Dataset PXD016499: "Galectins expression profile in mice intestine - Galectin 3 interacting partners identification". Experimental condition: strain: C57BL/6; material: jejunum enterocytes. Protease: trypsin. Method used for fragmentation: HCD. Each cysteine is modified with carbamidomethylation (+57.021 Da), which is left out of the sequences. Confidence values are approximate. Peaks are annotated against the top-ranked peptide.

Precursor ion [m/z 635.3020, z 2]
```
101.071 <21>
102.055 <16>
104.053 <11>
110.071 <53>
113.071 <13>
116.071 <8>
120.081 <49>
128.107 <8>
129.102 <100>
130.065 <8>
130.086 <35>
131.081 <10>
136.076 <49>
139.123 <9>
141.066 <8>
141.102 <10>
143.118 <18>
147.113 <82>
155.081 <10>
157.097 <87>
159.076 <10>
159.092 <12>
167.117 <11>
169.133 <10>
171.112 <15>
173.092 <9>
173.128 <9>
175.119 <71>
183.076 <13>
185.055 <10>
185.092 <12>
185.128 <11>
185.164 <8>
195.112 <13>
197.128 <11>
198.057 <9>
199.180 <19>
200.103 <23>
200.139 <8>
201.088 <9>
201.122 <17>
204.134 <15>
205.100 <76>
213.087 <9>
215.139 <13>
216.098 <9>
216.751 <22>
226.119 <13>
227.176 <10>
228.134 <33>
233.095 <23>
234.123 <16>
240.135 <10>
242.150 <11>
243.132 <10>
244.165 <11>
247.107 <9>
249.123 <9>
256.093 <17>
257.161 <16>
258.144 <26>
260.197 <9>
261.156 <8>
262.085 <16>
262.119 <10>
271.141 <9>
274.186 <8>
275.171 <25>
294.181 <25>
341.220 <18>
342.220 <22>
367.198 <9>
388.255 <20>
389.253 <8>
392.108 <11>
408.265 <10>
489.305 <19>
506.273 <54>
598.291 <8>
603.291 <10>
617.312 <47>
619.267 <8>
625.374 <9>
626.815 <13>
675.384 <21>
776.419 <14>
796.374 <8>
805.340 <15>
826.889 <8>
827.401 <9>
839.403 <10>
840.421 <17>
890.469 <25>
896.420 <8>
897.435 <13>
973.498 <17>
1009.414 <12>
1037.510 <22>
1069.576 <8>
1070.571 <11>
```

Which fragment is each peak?
147.113 = y_1+ +K, 275.171 = y_2+ +Q, 388.255 = y_3+ +L, 489.305 = y_4+ +T, 675.384 = y_5+ +W, 776.419 = y_6+ +T, 890.469 = y_7+ +N, 1037.510 = y_8+ +M[Oxidation], 233.095 = b_2+ +TM, 129.102 = y_1-H2O+, 130.086 = y_1-NH3+, 257.161 = y_2-H2O+, 258.144 = y_2-NH3+, 205.100 = a_2+, 101.071 = Q immonium, 104.053 = M immonium, 159.092 = W immonium

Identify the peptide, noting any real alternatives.
TMM[Oxidation]NTWTLQK
Confidence: secure, 99%

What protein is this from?
Endoplasmic reticulum aminopeptidase 1 (Erap1, Q9EQH2), residues 508 to 517; number of other genes with the same peptide: 1.